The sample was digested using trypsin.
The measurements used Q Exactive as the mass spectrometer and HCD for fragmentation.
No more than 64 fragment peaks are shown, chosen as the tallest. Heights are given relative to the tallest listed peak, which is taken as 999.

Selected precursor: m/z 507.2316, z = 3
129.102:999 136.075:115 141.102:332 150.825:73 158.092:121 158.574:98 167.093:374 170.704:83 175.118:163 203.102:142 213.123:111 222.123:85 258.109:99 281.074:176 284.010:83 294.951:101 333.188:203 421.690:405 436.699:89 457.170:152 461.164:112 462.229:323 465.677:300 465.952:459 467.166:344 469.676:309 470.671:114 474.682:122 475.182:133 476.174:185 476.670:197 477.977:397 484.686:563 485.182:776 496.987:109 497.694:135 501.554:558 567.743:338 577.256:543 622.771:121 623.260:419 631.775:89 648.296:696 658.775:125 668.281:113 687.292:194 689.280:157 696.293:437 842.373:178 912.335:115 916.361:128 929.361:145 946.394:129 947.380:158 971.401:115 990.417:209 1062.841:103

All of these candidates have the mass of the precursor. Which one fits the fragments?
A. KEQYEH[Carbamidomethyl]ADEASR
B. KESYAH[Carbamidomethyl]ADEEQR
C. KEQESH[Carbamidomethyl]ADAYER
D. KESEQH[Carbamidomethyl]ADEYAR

Answer: A
The matched b and y ions number 11 for A, 3 for B, 4 for C and 3 for D.

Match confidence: fairly confident, 90%
Annotated peaks:
136.075 → immonium Y
158.092 → y(1)-NH3+
175.118 → y(1)+
333.188 → y(3)+
421.690 → y(7)++
436.699 → b(6)++
462.229 → y(4)+
501.554 → p-NH3+++
567.743 → y(9)++
577.256 → y(5)+
622.771 → y(10)-H2O++
623.260 → y(10)-NH3++
631.775 → y(10)++
648.296 → y(6)+
687.292 → y(11)-H2O++
696.293 → y(11)++
842.373 → y(7)+